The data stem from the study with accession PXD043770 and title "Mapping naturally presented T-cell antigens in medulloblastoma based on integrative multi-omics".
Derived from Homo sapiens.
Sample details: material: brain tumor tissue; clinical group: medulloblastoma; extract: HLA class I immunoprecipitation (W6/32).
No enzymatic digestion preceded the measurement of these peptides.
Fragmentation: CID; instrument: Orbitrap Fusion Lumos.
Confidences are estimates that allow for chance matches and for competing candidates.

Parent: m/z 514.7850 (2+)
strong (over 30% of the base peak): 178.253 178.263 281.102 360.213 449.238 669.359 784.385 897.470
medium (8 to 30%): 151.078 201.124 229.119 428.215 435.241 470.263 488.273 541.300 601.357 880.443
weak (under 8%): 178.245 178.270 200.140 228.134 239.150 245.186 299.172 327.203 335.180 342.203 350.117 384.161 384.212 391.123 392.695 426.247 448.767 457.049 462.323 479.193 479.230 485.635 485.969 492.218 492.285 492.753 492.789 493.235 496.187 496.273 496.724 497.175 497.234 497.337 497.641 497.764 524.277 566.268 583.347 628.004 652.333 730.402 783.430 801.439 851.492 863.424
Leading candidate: NLAELQDLL
Match confidence: 99%
Modified residues: none
Calculated monoisotopic mass: 1027.5550 Da
Intensity explained: 59%
Cleavages seen: 7 of 8
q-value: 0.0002
Source protein: Microtubule-actin cross-linking factor 1, isoforms 1/2/3/4/5 (MACF1, Q9UPN3)
Protein positions: 3398-3406
Species: Homo sapiens
Precursor neutral mass: 1027.555 Da
Stretches of unproven order: N1-L2
Ion assignments:
- a2+, 200.140
- int(DL-CO), 201.124
- b2+, 228.134
- int(DL), 229.119
- y2+, 245.186
- b3+, 299.172
- y3-H2O+, 342.203
- y3+, 360.213
- b4+, 428.215
- y4-H2O+, 470.263
- y4+, 488.273
- b5-NH3+, 524.277
- b5+, 541.300
- y5-H2O+, 583.347
- y5+, 601.357
- b6-NH3+, 652.333
- b6+, 669.359
- y6+, 730.402
- y7-H2O+, 783.430
- b7+, 784.385
- y7+, 801.439
- b8-NH3+, 880.443
- b8+, 897.470